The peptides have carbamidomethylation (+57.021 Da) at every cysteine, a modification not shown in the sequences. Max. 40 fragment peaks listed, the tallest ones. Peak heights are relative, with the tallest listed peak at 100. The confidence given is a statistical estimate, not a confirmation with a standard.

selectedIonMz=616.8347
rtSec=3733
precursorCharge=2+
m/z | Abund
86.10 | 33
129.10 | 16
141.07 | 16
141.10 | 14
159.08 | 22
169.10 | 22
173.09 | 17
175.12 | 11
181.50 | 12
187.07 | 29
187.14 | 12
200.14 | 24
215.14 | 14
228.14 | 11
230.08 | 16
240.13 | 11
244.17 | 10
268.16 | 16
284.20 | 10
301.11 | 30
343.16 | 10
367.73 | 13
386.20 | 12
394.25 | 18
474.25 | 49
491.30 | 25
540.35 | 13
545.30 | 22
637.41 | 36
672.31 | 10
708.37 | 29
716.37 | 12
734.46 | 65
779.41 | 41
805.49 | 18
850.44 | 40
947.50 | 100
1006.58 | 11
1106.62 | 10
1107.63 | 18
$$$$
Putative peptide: ATLPAAYAALDR [almost certain]
Modified residues: none
Chemical formula: C55H89N15O17
Calculated mass: 1231.6561 Da
Bond coverage: 7 of 11
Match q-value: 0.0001
Species: Toxoplasma gondii
Measured neutral mass: 1231.655 Da
Interpreted peaks: 86.10 immonium L/I | 141.10 int(PA-CO) | 169.10 int(PA) | 173.09 b2 | 175.12 y1 | 187.14 int(TL-CO) | 215.14 int(TL) | 240.13 int(PAA) | 268.16 b3-H2O | 386.20 y3-NH3 | 474.25 y9++ | 545.30 y5 | 708.37 y6 | 779.41 y7 | 850.44 y8 | 947.50 y9
Another precursor seems to contribute: GENILTLTAEAPPPAKPK, charge 3, m/z 616.35; its peaks: 187.07 b2 | 244.17 y2 | 301.11 b3 | 540.35 y5 | 637.41 y6 | 734.46 y7 | 805.49 y8 | 1106.62 y11

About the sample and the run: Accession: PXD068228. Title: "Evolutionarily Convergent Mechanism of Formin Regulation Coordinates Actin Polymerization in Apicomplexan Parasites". The sample under study is from Toxoplasma gondii ME49. The sample: strain: ME49; extract: in-gel tryptic digest. Protease used: trypsin. What were the spectra measured on? Orbitrap Eclipse.